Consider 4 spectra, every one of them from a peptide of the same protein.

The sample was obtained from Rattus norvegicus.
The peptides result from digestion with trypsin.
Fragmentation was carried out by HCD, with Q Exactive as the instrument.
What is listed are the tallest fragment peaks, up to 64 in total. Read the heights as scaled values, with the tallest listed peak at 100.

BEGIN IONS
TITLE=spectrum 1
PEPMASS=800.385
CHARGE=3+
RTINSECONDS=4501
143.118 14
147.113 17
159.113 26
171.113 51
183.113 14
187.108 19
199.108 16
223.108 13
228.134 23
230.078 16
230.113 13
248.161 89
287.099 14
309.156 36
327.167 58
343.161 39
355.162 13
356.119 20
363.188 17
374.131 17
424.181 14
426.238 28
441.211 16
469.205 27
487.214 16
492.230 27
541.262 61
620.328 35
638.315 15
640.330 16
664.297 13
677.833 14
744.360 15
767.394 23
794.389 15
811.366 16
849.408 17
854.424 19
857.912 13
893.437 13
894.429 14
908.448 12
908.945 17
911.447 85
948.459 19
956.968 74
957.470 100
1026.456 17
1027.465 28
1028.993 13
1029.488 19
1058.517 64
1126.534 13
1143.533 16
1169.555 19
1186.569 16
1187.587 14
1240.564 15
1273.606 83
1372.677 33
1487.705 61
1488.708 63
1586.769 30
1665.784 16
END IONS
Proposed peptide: LGGDGSPTQVDVSQFGSFKEDTK
Confidence in the match: 99%
Peak assignments:
ion	m/z
a2	143.118
y1	147.113
internal VS-CO	159.113
b2	171.113
internal VS	187.108
internal PT	199.108
b3	228.134
internal GGD	230.078
internal TQ	230.113
y2	248.161
internal GGDG	287.099
internal PTQ-H2O	309.156
internal PTQ	327.167
b4	343.161
y3	363.188
internal PTQV	426.238
b6-H2O	469.205
b6	487.214
y4	492.230
internal PTQVD	541.262
y5	620.328
internal PTQVDV	640.330
y12-H2O++	677.833
y13++	744.360
y6	767.394
prec-H2O+++	794.389
y15-NH3++	849.408
y7	854.424
y15++	857.912
y8-H2O	893.437
b10-H2O	894.429
y16++	908.448
y16++ 13C	908.945
y8	911.447
y17-NH3++	948.459
y17++	956.968
y17++ 13C	957.470
b11	1027.465
y19++	1028.993
y19++ 13C	1029.488
y9	1058.517
b12	1126.534
y22++	1143.533
y10-NH3	1169.555
y10	1186.569
y11	1273.606
y12	1372.677
y13	1487.705
b15	1488.708
y14	1586.769

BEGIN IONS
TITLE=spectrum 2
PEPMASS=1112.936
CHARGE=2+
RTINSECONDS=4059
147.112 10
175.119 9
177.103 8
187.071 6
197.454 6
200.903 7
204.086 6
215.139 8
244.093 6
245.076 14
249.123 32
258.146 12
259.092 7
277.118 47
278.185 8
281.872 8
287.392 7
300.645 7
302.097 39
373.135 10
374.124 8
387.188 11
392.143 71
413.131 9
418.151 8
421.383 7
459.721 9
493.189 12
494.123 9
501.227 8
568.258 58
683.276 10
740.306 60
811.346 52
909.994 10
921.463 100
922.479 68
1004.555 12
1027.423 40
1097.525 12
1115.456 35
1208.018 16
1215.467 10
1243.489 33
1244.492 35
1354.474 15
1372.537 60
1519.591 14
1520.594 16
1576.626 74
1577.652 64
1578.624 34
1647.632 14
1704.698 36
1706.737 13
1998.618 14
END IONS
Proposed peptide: FEDEGAGFEESSEAGDYEEK
Confidence in the match: 99%
Peak assignments:
ion	m/z
y1	147.112
internal EG	187.071
internal AGD	244.093
internal ED	245.076
a2	249.123
y2-H2O	258.146
internal EE	259.092
b2	277.118
internal DEG	302.097
internal DEGA	373.135
y3-H2O	387.188
b3	392.143
internal FEES	493.189
y4	568.258
y5	683.276
y6	740.306
y7	811.346
y9	1027.423
y11	1243.489
y11 13C	1244.492
y12	1372.537
y13	1519.591
y13 13C	1520.594
y14	1576.626
y16	1704.698

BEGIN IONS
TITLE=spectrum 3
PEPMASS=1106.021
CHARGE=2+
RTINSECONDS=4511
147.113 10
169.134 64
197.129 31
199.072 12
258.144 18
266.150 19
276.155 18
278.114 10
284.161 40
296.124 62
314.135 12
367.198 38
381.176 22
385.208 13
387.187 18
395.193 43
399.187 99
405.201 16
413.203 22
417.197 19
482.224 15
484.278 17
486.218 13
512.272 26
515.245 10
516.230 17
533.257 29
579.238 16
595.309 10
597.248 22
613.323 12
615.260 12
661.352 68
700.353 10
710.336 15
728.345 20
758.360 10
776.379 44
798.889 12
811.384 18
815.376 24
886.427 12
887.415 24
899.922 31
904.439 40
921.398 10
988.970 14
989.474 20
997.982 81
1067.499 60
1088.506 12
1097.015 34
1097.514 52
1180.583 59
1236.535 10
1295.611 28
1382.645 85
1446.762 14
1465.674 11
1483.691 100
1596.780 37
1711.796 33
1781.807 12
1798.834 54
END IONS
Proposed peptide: ESPVSDLTSDLYQDKQEEK
Confidence in the match: 99%
Peak assignments:
ion	m/z
y1	147.113
internal PV-CO	169.134
internal PV	197.129
b2-H2O	199.072
y2-H2O	258.144
internal SPV-H2O	266.150
y2	276.155
internal SPV	284.161
b3-H2O	296.124
b3	314.135
a4	385.208
y3-H2O	387.187
b4-H2O	395.193
internal PVSD	399.187
y3	405.201
b4	413.203
internal SDLT	417.197
b5-H2O	482.224
internal PVSDL	512.272
y4-H2O	515.245
y4-NH3	516.230
y4	533.257
b6-H2O	597.248
internal PVSDLT	613.323
b6	615.260
y5	661.352
a7	700.353
b7-H2O	710.336
b7	728.345
y6	776.379
y13++	798.889
b8-H2O	811.384
y7-H2O	886.427
y7-NH3	887.415
y15++	899.922
y7	904.439
y17-H2O++	988.970
y17-NH3++	989.474
y17++	997.982
y8	1067.499
prec-H2O++	1097.015
prec-NH3++	1097.514
y9	1180.583
y10	1295.611
y11	1382.645
y12-H2O	1465.674
y12	1483.691
y13	1596.780
y14	1711.796
y15-NH3	1781.807
y15	1798.834

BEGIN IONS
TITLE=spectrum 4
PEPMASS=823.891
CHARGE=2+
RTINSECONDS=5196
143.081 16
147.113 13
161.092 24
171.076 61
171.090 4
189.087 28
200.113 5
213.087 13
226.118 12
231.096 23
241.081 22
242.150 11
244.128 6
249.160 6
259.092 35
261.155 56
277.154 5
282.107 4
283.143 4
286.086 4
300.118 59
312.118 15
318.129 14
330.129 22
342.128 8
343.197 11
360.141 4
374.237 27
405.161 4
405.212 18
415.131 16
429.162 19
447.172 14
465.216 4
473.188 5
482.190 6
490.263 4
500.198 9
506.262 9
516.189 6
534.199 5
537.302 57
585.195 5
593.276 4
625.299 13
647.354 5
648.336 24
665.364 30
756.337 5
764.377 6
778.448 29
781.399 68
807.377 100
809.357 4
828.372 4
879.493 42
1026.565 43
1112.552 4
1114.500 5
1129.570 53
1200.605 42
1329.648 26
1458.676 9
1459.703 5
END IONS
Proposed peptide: STEEACFTLQYLNK
Confidence in the match: 99%
Peak assignments:
ion	m/z
y1	147.113
a2	161.092
b2-H2O	171.076
b2	189.087
internal TE-H2O	213.087
internal TE	231.096
internal EE-H2O	241.081
internal LQ	242.150
y2-NH3	244.128
internal YL-CO	249.160
internal EE	259.092
y2	261.155
internal YL	277.154
b3-H2O	300.118
internal EEA-H2O	312.118
b3	318.129
internal EEA	330.129
internal TEE-H2O	342.128
internal TLQ	343.197
internal TEE	360.141
y3	374.237
internal LQY	405.212
b4-H2O	429.162
b4	447.172
internal CFTL	465.216
internal FTLQ	490.263
b5-H2O	500.198
internal TLQY	506.262
y4	537.302
y5-NH3	648.336
y5	665.364
y6	778.448
y7	879.493
y8	1026.565
y9-NH3	1112.552
y9	1129.570
y10	1200.605
y11	1329.648

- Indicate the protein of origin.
  Microtubule-associated protein 1B (Map1b, P15205).